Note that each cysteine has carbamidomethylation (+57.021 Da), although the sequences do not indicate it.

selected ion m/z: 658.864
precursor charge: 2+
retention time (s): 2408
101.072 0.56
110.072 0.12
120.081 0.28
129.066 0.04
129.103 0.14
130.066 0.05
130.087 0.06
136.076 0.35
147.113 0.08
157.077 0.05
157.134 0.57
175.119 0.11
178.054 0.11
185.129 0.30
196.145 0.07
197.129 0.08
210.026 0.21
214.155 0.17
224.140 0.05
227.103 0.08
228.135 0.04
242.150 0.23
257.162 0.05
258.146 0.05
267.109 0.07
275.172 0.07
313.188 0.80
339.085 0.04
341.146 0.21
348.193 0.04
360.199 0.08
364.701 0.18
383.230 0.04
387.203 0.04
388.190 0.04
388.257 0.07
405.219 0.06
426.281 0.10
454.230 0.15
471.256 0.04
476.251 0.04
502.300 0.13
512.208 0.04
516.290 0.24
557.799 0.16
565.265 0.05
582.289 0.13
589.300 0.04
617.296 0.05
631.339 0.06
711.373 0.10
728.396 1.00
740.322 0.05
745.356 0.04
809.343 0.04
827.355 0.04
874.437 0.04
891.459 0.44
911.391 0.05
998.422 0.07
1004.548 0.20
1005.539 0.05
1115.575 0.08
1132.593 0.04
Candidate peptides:
  AIQLYPENLQK, probability 0.99
Modified residues: none | Calculated monoisotopic mass: 1315.7136 Da | Observed mass: 1315.713 Da | Residues whose order the peaks leave open: A1-I2
Peak identities: 728.396 [y6] | 313.188 [b3] | 157.134 [a2] | 101.072 [imm. Q] | 891.459 [y7] | 136.076 [imm. Y] | 185.129 [b2] | 242.150 [internal IQ] | 341.146 [internal PEN] | 1004.548 [y8] | 364.701 [y6²⁺] | 214.155 [internal IQ-CO] | 557.799 [y9-H2O²⁺] | 454.230 [internal PENL] | 129.103 [y1-H2O] | 502.300 [y4] | 582.289 [internal PENLQ] | 711.373 [y6-NH3] | 147.113 [y1] | 1115.575 [y9-NH3] | 227.103 [internal PE] | 275.172 [y2] | 388.257 [y3] | 631.339 [y5] | 130.087 [y1-NH3] | 258.146 [y2-NH3] | 257.162 [y2-H2O] | 1132.593 [y9] | 228.135 [internal NL] | 874.437 [y7-NH3]

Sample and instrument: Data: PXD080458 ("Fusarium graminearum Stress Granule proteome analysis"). Sample organism: Fusarium graminearum. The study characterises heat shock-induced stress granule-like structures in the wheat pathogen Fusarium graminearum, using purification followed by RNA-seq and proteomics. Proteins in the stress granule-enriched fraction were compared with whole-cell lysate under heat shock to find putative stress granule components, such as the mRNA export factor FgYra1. Stress granule-enriched fraction separated by SDS-PAGE; bands excised and trypsin digested; EASY-nLC-1000 with PepMap C18, 90 min gradient; Q Exactive, positive mode, data-dependent top-10 HCD. Digestion enzyme: trypsin. Note that the instrument was Q Exactive.